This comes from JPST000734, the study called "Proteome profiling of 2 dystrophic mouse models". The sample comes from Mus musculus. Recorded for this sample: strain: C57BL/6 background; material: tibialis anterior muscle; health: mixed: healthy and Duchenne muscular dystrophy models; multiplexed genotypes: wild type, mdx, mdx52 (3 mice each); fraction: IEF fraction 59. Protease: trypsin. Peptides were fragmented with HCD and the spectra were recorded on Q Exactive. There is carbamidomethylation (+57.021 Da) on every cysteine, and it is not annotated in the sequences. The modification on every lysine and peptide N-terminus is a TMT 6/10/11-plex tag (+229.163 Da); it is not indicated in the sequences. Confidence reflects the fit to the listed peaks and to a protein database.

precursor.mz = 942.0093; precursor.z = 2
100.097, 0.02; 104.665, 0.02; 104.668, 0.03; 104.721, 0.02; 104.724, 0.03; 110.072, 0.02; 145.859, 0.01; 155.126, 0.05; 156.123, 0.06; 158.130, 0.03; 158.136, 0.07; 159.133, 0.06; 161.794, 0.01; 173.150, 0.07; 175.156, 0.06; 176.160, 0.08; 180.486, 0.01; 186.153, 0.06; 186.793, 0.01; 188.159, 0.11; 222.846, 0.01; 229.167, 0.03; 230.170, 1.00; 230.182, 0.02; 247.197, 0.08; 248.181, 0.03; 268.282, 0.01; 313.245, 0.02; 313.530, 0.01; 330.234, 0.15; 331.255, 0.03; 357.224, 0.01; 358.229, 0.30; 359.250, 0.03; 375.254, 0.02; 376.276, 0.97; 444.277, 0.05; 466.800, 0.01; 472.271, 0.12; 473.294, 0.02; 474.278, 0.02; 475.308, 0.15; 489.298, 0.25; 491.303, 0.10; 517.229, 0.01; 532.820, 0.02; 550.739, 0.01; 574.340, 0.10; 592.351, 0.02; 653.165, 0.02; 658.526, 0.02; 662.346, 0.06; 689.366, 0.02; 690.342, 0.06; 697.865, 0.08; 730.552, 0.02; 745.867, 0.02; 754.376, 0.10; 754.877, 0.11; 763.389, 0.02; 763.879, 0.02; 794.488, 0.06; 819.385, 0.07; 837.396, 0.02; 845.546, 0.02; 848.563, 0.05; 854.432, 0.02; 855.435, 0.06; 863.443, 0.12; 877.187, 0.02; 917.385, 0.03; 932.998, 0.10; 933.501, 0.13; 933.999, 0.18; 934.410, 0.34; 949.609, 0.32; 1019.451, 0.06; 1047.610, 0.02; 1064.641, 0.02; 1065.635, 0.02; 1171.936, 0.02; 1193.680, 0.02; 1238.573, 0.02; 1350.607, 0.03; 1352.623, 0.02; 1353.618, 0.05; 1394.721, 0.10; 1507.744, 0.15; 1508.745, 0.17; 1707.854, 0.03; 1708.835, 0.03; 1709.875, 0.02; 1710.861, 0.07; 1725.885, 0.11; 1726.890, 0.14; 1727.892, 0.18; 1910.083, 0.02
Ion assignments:
- y(1) +K, 376.28
- y(2) +D, 491.30
- y(3) +K, 848.56
- y(4) +T, 949.61
- y(4) 2+, 475.31
- y(5) +D, 1064.64
- y(5) 2+, 532.82
- y(6) +E, 1193.68
- b(1) +Q, 358.23
- b(2) +N, 472.27
- b(3) +W[+31.9898], 690.34
- b(4) +E, 819.39
- b(5) +D, 934.41
- b(8) +TKD, 1507.74
- b(8) 2+, 754.38
- y(1)-NH3, 359.25
- y(2)-H2O, 473.29
- y(2)-NH3, 474.28
- y(4)-NH3 2+, 466.80
- y(5)-NH3, 1047.61
- y(7)-NH3, 1394.72
- y(7)-NH3 2+, 697.87
- b(5)-NH3, 917.39
- b(8)-NH3 2+, 745.87
- a(1), 330.23
- a(2), 444.28
- a(3), 662.35
- p-H2O 2+, 933.00
- p-NH3 2+, 933.50
- internal DTK, 574.34
- internal DTKD, 689.37
- intact tag, 230.17
- b(8) 2+ M+1, 754.88
- p-NH3 2+ M+1, 934.00
- y(5) M+1, 1065.64
- b(8) M+1, 1508.75
Sequence: QNW[+31.9898]EDTKDK
Match probability: 90%
Elemental formula: C73[13C]12H134N17[15N]3O27; Monoisotopic mass: 1882.0041 Da; Precursor error: -0.0 ppm; Share of listed intensity explained: 67%; Bonds covered: 8 of 8; Stretches of unproven order: none